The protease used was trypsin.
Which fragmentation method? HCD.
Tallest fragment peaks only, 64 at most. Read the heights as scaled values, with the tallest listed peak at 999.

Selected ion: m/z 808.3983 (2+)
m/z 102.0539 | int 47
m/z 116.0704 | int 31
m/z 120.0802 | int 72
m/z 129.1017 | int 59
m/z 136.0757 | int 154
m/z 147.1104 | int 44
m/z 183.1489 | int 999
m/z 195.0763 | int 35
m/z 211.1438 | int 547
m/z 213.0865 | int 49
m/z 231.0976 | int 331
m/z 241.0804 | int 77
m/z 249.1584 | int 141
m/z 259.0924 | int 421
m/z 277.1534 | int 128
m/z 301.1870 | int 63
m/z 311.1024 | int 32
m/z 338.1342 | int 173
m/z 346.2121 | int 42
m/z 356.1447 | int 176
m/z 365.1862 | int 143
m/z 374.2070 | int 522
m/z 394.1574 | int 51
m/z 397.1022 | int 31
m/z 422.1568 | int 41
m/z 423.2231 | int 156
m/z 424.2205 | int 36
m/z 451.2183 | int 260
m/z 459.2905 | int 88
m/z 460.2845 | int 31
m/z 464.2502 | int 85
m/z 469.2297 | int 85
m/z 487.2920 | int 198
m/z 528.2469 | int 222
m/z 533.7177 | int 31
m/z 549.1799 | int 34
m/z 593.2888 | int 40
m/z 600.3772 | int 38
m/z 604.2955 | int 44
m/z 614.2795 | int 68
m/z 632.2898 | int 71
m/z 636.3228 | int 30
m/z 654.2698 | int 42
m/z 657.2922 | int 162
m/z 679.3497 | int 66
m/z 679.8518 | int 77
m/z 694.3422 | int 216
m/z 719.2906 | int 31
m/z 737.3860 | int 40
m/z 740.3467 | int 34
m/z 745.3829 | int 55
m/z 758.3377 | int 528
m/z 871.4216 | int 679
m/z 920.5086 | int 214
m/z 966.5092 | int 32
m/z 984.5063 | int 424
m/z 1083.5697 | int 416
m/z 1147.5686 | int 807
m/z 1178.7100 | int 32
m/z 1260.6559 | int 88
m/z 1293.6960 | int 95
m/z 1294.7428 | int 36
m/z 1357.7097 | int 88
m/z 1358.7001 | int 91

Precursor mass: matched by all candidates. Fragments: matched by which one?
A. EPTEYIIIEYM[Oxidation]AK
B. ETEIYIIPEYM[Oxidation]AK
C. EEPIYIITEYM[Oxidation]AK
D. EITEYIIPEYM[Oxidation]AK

Pick C, EEPIYIITEYM[Oxidation]AK.

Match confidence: almost certain, 99%
Assigned peaks:
  102.0539 a1
  129.1017 y1-H2O
  136.0757 imm(Y)
  147.1104 y1
  183.1489 internal PI-CO
  211.1438 internal PI
  231.0976 a2
  241.0804 b2-H2O
  249.1584 internal IY-CO
  259.0924 b2
  277.1534 internal IY
  301.1870 y3-CH4SO
  338.1342 b3-H2O
  356.1447 b3
  365.1862 y3
  374.2070 internal PIY
  394.1574 internal TEY
  451.2183 b4-H2O
  464.2502 y4-CH4SO
  469.2297 b4
  487.2920 internal PIYI
  528.2469 y4
  593.2888 y5-CH4SO
  600.3772 internal PIYII
  604.2955 a5
  614.2795 b5-H2O
  632.2898 b5
  657.2922 y5
  679.3497 y11++
  679.8518 y11++ M+1
  694.3422 y6-CH4SO
  745.3829 b6
  758.3377 y6
  871.4216 y7
  920.5086 y8-CH4SO
  966.5092 y8-H2O
  984.5063 y8
  1083.5697 y9-CH4SO
  1147.5686 y9
  1260.6559 y10
  1357.7097 y11